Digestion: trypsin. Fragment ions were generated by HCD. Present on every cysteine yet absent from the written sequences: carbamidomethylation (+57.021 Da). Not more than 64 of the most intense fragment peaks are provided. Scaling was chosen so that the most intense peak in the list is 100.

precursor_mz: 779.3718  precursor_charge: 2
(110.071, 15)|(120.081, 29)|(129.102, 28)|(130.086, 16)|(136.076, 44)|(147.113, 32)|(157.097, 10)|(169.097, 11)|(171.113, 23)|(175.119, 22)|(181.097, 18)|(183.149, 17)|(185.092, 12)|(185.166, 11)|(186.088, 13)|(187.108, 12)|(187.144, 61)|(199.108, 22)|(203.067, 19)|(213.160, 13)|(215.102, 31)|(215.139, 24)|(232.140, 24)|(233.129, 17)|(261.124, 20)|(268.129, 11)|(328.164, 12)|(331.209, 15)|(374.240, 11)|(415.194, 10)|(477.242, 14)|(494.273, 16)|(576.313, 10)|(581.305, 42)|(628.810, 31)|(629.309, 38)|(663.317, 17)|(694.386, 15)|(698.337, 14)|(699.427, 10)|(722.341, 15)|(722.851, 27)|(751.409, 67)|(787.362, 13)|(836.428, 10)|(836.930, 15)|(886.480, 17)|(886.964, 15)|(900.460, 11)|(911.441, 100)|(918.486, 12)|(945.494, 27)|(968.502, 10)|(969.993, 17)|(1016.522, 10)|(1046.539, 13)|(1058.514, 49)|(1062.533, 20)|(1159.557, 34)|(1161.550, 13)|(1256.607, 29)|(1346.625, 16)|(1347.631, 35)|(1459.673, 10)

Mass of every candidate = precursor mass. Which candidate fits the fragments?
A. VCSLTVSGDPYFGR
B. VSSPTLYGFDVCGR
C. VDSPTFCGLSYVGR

The peptide is VDSPTFCGLSYVGR (C). Count the b and y ions that match: 2 for A, 3 for B and 13 for C.

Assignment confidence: high
Marked peaks:
175.12,y1
232.14,y2
331.21,y3
494.27,y4
581.31,y5
694.39,y6
751.41,y7
911.44,y8
1058.51,y9
1159.56,y10
1256.61,y11
628.81,y11^2
215.10,b2
477.24,y4-NH3
663.32,y12-H2O^2
187.11,a2
129.10,int. VG-CO
157.10,int. VG
171.11,int. GL
181.10,int. PT-H2O
185.09,int. SP
199.11,int. PT
203.07,int. DS
120.08,F immonium
136.08,Y immonium
629.31,y11^2+i